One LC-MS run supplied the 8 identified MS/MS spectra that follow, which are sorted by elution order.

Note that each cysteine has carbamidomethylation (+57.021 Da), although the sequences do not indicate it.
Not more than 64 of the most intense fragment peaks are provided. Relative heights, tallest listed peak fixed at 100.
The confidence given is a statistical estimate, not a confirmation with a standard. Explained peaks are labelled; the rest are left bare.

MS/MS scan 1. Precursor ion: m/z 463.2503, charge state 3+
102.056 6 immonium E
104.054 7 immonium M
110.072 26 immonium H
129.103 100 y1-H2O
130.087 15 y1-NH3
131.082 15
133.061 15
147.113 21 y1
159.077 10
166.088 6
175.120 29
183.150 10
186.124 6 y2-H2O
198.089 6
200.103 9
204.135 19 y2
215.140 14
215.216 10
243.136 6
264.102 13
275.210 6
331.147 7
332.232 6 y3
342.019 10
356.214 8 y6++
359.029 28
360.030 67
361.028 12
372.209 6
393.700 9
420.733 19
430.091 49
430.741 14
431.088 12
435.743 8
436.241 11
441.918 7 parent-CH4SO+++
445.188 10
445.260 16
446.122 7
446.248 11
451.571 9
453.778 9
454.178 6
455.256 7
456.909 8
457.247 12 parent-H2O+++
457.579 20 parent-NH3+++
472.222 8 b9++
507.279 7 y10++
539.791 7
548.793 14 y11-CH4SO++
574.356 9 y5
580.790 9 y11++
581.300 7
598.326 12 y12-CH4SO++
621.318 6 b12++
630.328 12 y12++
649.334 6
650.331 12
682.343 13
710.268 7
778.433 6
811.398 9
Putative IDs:
* KVM(+15.99)SGGTHELKGK 0.99
Elemental formula: C58H102N18O19S
Species: Ectocarpus siliculosus

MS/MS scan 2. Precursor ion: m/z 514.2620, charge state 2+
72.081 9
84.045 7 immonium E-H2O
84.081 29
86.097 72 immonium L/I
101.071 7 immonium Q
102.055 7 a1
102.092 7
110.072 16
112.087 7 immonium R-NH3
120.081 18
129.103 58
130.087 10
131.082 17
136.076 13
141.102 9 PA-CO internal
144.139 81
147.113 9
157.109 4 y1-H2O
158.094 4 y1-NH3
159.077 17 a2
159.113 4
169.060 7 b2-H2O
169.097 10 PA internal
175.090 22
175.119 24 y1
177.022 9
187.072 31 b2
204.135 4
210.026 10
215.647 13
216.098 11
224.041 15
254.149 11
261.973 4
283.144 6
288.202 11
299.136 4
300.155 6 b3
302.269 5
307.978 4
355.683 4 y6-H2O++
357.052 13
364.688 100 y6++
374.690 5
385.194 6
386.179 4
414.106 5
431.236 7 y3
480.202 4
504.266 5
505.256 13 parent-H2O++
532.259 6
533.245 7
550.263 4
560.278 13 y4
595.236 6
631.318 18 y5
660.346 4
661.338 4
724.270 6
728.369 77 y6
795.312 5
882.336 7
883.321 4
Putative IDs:
* EGIPAEQQR 0.99
Elemental formula: C42H70N14O16
Species: Ectocarpus siliculosus

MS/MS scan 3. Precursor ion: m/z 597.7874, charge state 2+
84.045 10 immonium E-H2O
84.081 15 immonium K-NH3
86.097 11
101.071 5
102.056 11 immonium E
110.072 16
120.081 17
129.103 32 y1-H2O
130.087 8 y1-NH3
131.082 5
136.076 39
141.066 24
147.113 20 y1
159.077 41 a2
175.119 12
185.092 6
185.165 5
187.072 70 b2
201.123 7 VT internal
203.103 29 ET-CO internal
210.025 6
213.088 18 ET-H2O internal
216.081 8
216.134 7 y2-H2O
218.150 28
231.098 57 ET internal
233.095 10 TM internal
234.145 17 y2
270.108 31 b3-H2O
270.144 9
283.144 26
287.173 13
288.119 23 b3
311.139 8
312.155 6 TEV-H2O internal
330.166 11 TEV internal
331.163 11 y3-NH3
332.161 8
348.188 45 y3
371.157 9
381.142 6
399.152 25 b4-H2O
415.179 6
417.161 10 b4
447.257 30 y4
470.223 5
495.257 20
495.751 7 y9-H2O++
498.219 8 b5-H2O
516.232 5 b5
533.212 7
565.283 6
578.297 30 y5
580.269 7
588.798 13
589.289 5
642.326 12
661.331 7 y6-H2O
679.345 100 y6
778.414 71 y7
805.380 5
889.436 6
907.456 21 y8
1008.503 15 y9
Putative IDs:
* GETEVTMVNSK 0.99
Elemental formula: C48H83N13O20S
Species: Ectocarpus siliculosus

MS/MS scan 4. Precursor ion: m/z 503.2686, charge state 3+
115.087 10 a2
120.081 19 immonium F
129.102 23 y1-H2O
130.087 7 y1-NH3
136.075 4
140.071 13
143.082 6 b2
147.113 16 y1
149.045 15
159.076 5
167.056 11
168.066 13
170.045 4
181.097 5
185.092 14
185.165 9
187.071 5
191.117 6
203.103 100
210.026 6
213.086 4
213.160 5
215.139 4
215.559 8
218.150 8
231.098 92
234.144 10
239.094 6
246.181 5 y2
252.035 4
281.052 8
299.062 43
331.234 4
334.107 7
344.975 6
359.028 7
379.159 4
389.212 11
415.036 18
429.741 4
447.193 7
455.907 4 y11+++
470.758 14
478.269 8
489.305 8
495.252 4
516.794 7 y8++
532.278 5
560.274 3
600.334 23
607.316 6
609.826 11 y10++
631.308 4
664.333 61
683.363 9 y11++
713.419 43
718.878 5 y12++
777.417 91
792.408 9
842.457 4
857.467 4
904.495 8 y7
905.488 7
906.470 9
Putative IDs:
* AAFADKPFREEVK 0.90
Elemental formula: C69H106N18O20
Species: Ectocarpus siliculosus
Likely interfering peptide: TELGEM(+15.99)IAK (2+), giving y2 218.150, b2 231.098, y3 331.234, y4 478.269, y5 607.316, y6 664.333, y7 777.417

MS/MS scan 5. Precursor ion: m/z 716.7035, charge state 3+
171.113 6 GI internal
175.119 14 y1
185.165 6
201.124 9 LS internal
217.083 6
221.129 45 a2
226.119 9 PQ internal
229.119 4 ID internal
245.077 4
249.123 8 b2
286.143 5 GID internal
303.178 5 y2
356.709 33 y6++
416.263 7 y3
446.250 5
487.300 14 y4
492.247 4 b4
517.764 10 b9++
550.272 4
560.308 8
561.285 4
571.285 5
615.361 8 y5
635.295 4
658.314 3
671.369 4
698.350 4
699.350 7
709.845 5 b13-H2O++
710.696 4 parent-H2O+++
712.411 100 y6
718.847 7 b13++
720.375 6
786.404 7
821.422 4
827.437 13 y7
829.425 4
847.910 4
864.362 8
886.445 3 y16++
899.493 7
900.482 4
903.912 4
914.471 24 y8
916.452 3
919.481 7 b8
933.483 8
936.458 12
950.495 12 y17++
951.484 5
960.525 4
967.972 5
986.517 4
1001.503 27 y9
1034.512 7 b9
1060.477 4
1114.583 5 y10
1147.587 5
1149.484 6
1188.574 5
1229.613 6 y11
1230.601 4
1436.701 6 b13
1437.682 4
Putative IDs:
* TFKDKEGIDLSSDPQALQR 0.99
Elemental formula: C92H150N26O33
Species: Ectocarpus siliculosus

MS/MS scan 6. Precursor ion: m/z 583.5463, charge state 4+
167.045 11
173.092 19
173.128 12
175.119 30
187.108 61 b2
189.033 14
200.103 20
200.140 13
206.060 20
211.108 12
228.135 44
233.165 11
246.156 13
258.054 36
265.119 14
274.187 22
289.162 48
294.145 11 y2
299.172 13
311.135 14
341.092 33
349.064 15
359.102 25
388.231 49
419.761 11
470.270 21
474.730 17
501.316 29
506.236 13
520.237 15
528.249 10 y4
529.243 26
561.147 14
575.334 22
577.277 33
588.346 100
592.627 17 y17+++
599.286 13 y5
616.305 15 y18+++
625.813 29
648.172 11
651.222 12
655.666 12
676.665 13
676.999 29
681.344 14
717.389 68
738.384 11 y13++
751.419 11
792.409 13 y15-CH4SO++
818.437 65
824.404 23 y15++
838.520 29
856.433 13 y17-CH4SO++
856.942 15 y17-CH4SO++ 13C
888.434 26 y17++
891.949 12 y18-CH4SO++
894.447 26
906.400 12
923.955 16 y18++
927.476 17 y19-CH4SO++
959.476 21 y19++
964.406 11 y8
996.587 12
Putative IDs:
* SVVQAAGAGDAKALKDSYAAYM(+15.99)K 0.90
Elemental formula: C101H163N27O34S
Species: Ectocarpus siliculosus

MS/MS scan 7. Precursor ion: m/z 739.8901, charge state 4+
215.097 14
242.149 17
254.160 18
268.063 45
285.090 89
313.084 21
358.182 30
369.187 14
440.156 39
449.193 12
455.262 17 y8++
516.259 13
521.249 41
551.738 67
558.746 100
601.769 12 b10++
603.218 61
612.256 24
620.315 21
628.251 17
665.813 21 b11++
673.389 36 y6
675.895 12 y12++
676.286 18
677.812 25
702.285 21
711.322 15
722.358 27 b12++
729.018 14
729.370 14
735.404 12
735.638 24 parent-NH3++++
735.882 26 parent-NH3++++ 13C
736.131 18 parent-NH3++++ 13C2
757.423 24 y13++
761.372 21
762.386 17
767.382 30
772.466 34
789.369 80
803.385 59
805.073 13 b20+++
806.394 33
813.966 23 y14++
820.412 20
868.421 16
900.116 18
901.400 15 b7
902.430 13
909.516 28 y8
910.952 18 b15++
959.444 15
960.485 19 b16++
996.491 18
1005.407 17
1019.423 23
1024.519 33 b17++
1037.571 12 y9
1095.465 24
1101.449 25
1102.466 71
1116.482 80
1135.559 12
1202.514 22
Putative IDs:
* KRNEDEEATEKLYTLVQHVEVANIK 0.90
Elemental formula: C128H210N36O44
Species: Ectocarpus siliculosus

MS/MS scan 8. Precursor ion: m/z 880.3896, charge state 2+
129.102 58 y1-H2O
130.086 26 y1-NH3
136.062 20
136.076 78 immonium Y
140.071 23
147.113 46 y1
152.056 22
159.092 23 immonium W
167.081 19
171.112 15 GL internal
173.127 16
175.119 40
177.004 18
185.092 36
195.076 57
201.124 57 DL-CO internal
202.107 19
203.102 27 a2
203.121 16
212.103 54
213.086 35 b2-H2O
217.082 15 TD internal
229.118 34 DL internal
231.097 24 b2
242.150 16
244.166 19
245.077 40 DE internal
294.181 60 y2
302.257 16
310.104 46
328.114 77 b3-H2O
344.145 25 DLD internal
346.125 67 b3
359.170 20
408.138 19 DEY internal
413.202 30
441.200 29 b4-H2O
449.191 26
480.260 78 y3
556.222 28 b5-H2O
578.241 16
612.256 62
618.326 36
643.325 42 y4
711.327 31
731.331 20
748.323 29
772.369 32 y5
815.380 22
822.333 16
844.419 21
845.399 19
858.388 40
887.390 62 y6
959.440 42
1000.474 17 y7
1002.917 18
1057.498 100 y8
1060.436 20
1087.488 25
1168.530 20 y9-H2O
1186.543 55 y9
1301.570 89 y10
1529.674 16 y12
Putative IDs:
* ETDLDEGLDEYWFK 0.99
Elemental formula: C80H110N16O29
Species: Ectocarpus siliculosus

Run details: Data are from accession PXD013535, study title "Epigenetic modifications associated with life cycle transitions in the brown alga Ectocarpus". The sample was taken from Ectocarpus siliculosus. The sample: strain: Ec32; material: histones from isolated nuclei; extract: acid-extracted histones, SDS-PAGE gel band, protease digest. Protease used: trypsin. MS/MS on Q Exactive HF-X, fragmentation by HCD.